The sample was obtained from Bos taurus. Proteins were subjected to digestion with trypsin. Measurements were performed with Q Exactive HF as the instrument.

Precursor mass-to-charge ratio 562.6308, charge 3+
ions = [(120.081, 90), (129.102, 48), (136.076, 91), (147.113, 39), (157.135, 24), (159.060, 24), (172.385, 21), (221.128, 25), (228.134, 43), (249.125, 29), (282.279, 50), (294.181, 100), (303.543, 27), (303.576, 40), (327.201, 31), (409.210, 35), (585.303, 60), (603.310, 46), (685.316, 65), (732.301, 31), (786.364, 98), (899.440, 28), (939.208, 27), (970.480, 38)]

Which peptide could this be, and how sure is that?
1. EFLNVLALTFEDFK [0.99]

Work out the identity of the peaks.
imm. F (120.081), y1-H2O (129.102), y1 (147.113), int(LN) (228.134), a2 (249.125), y2 (294.181), int(LNV) (327.201), y3 (409.210), b5-H2O (585.303), b5 (603.310), y5 (685.316), y6 (786.364), y7 (899.440), y8 (970.480)

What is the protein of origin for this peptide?
Vacuolar protein sorting-associated protein 8 homolog (VPS8, A0A3Q1MA47), residues 774 to 787.